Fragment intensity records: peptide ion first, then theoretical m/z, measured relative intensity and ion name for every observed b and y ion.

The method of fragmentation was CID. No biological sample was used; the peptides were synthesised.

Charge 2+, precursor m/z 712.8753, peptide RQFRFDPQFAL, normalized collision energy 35
203.139 , 1 y2; 285.167 , 6 b2; 350.207 , 17 y3; 368.206 , 7 b5++; 425.720 , 443 b6++; 432.235 , 9 b3
474.246 , 9 b7++; 478.266 , 8 y4; 497.261 , 2 y8++; 538.275 , 20 b8++; 570.795 , 1 y9++; 575.319 , 767 y5
588.336 , 52 b4; 611.809 , 33 b9++; 647.328 , 64 b10++; 690.346 , 15 y6; 735.405 , 31 b5; 850.432 , 999 b6
947.485 , 1 b7; 1075.543 , 1 b8; 1140.584 , 4 y9; 1268.642 , 21 y10

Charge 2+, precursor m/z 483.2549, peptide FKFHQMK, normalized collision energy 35
147.113 , 19 y1; 272.139 , 3 y4++; 276.171 , 217 b2; 278.153 , 40 y2; 280.653 , 1 b4++; 344.682 , 6 b5++
345.673 , 11 y5++; 406.212 , 92 y3; 409.721 , 142 y6++; 410.202 , 64 b6++; 423.239 , 101 b3; 543.271 , 226 y4
560.298 , 91 b4; 688.357 , 48 b5; 690.339 , 999 y5; 818.434 , 21 y6; 819.397 , 130 b6

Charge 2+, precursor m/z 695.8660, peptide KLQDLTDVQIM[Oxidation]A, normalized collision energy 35
237.090 , 158 y2; 350.174 , 257 y3; 350.205 , 257 b6++; 370.245 , 129 b3; 407.719 , 52 b7++; 478.233 , 392 y4
485.272 , 158 b4; 577.301 , 342 y5; 577.824 , 135 b10++; 598.356 , 568 b5; 651.342 , 673 b11++; 793.376 , 479 y7
814.430 , 98 b7; 906.460 , 85 y8; 913.499 , 999 b8; 1021.487 , 79 y9; 1041.557 , 516 b9; 1149.546 , 113 y10
1154.642 , 491 b10

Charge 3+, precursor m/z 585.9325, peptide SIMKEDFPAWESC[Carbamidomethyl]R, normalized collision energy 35
168.078 , 1 y2++; 175.119 , 15 y1; 201.123 , 73 b2; 211.594 , 4 y3++; 276.116 , 30 y4++; 295.154 , 3 b5++
332.164 , 23 b3; 335.150 , 77 y2; 352.668 , 19 b6++; 369.155 , 837 y5++; 422.182 , 715 y3; 426.202 , 35 b7++
453.200 , 999 y7++; 474.728 , 302 b8++; 510.247 , 332 b9++; 526.735 , 119 y8++; 551.224 , 893 y4; 589.301 , 35 b5
603.287 , 477 b10++; 648.769 , 10 y10++; 667.808 , 559 b11++; 704.328 , 83 b6; 711.324 , 87 b12++; 712.817 , 74 y11++
737.304 , 797 y5; 778.337 , 657 y12++; 791.339 , 23 b13++; 808.341 , 203 y6; 851.397 , 614 b7; 905.393 , 70 y7
948.450 , 4 b8; 1019.487 , 519 b9; 1052.462 , 4 y8; 1167.489 , 1 y9; 1205.566 , 15 b10; 1334.609 , 1 b11

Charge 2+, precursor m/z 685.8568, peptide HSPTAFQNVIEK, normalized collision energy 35
225.098 , 224 b2; 276.155 , 41 y2; 321.156 , 2 b6++; 322.151 , 2 b3; 389.239 , 48 y3; 423.199 , 7 b4
439.243 , 23 y7++; 442.206 , 11 b8++; 474.761 , 4 y8++; 488.308 , 19 y4; 491.741 , 35 b9++; 494.236 , 21 b5
525.285 , 10 y9++; 548.283 , 13 b10++; 573.811 , 68 y10++; 602.351 , 35 y5; 612.804 , 20 b11++; 617.327 , 192 y11++
641.304 , 34 b6; 730.409 , 35 y6; 769.363 , 15 b7; 877.478 , 85 y7; 883.406 , 18 b8; 948.515 , 40 y8
982.474 , 56 b9; 1049.563 , 29 y9; 1095.558 , 74 b10; 1146.615 , 999 y10; 1224.601 , 60 b11; 1233.647 , 106 y11

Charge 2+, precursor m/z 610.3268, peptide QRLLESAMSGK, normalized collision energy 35
204.134 , 182 y2; 247.126 , 11 y5++; 285.167 , 97 b2; 291.166 , 431 y3; 355.163 , 101 y7++; 364.208 , 143 b6++
398.251 , 57 b3; 411.705 , 46 y8++; 422.207 , 276 y4; 465.247 , 57 b8++; 468.247 , 78 y9++; 493.244 , 170 y5
508.763 , 64 b9++; 511.335 , 255 b4; 537.274 , 376 b10++; 546.298 , 285 y10++; 580.276 , 999 y6; 640.378 , 561 b5
709.319 , 305 y7; 727.410 , 127 b6; 798.447 , 415 b7; 822.403 , 346 y8; 929.487 , 761 b8; 935.487 , 394 y9
1016.519 , 430 b9; 1073.541 , 526 b10; 1091.588 , 241 y10

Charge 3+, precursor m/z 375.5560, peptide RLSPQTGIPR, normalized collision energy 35
135.600 , 1 b2++; 136.589 , 69 y2++; 179.116 , 14 b3++; 221.642 , 17 y4++; 227.642 , 34 b4++; 270.192 , 101 b2
357.224 , 568 b3; 385.256 , 335 y3; 427.248 , 405 b8++; 428.238 , 53 y8++; 442.277 , 999 y4; 454.277 , 66 b4
543.325 , 753 y5; 582.336 , 269 b5; 671.383 , 7 y6; 683.383 , 11 b6; 740.405 , 33 b7; 853.489 , 1 b8
855.468 , 2 y8

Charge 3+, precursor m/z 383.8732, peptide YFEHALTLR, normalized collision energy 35
144.605 , 2 y2++; 175.119 , 82 y1; 195.129 , 20 y3++; 251.671 , 14 y4++; 287.190 , 28 y5++; 288.203 , 80 y2
289.124 , 103 b4++; 311.139 , 162 b2; 324.642 , 80 b5++; 355.719 , 190 y6++; 389.251 , 271 y3; 420.240 , 999 y7++
431.708 , 6 b7++; 440.182 , 5 b3; 488.250 , 5 b8++; 502.335 , 190 y4; 573.372 , 130 y5; 577.241 , 71 b4
648.278 , 20 b5; 710.431 , 11 y6; 761.362 , 4 b6; 839.473 , 1 y7; 862.409 , 1 b7

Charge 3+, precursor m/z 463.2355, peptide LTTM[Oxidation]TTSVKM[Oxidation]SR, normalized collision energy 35
175.119 , 3 y1; 215.139 , 106 b2; 262.151 , 3 y2; 269.144 , 4 y4++; 316.187 , 3 b3; 318.679 , 4 y5++
362.195 , 21 y6++; 409.186 , 8 y3; 412.718 , 17 y7++; 463.222 , 1 b4; 463.242 , 1 y8++; 490.260 , 2 b9++
536.760 , 62 y9++; 537.281 , 62 y4; 564.270 , 8 b5; 587.284 , 999 y10++; 636.350 , 4 y5; 637.808 , 252 y11++
665.317 , 2 b6; 723.382 , 5 y6; 752.349 , 2 b7; 824.429 , 1 y7; 851.418 , 2 b8; 925.477 , 1 y8

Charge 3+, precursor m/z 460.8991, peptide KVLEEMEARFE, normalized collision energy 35
148.060 , 48 y1; 171.131 , 1 b3++; 226.119 , 4 y3++; 228.171 , 32 b2; 261.637 , 93 y4++; 295.129 , 109 y2
300.174 , 29 b5++; 326.158 , 193 y5++; 341.255 , 119 b3; 365.694 , 145 b6++; 391.679 , 233 y6++; 430.215 , 750 b7++
451.230 , 211 y3; 456.200 , 1 y7++; 465.734 , 9 b8++; 470.297 , 114 b4; 520.721 , 95 y8++; 522.267 , 999 y4
543.784 , 314 b9++; 577.263 , 46 y9++; 599.340 , 779 b5; 617.318 , 254 b10++; 626.798 , 14 y10++; 651.310 , 744 y5
730.380 , 276 b6; 782.350 , 40 y6; 859.423 , 35 b7; 911.393 , 1 y7

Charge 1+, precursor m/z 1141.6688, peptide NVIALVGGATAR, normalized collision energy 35
327.203 , 199 b3; 347.204 , 10 y3; 398.240 , 879 b4; 418.241 , 158 y4; 475.262 , 191 y5; 511.324 , 999 b5
532.284 , 558 y6; 610.392 , 752 b6; 631.352 , 362 y7; 667.414 , 257 b7; 724.435 , 135 b8; 744.436 , 308 y8
795.472 , 477 b9; 815.473 , 448 y9; 896.520 , 139 b10; 928.557 , 166 y10; 967.557 , 120 b11; 1027.626 , 214 y11